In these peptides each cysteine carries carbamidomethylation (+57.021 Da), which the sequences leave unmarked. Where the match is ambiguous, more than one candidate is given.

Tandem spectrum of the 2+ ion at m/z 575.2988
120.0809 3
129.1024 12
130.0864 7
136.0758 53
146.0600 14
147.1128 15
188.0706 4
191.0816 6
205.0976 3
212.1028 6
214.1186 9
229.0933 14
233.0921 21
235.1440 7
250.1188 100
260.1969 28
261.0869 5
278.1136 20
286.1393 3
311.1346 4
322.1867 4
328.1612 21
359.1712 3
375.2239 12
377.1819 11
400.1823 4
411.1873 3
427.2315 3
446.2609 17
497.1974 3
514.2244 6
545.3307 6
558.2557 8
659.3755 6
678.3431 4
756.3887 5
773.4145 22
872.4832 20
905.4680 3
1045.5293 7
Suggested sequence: NYVNNVADLK (0.99)
Mods: none
Molecular formula: C50H80N14O17
Monoisotopic mass: 1148.5826 Da
Backbone bonds with an ion: 8 of 9
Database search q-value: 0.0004
Protein match: Probable rRNA-processing protein EBP2 homolog (LOC118262079, A0A9R0CTQ3)
Species: Spodoptera frugiperda
Precursor neutral mass: 1148.583 Da
Order not fixed by the main ion series: N1-Y2
Peak identities:
250.1188 → a2
136.0758 → imm. Y
260.1969 → y2
773.4145 → y7
328.1612 → internal VNN
278.1136 → b2
872.4832 → y8
446.2609 → y4
147.1128 → y1
229.0933 → internal NN
129.1024 → y1-H2O
375.2239 → y3
377.1819 → b3
214.1186 → internal VN
130.0864 → y1-NH3
659.3755 → y6
545.3307 → y5
261.0869 → b2-NH3
756.3887 → y7-NH3
400.1823 → internal NVAD
286.1393 → internal VAD
427.2315 → internal VNNV
359.1712 → b3-H2O

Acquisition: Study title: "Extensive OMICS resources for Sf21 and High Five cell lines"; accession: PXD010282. Species listed for the study: Spodoptera frugiperda and Trichoplusia ni. The sample: strain: Sf21; material: cells; extract: tryptic peptides, high pH reversed-phase prefractionated; method: MaxQuant Andromeda peak list, HCD FTMS. Digestion: trypsin. Processing: isotope clusters collapsed and converted to charge 1; other peaks left as measured.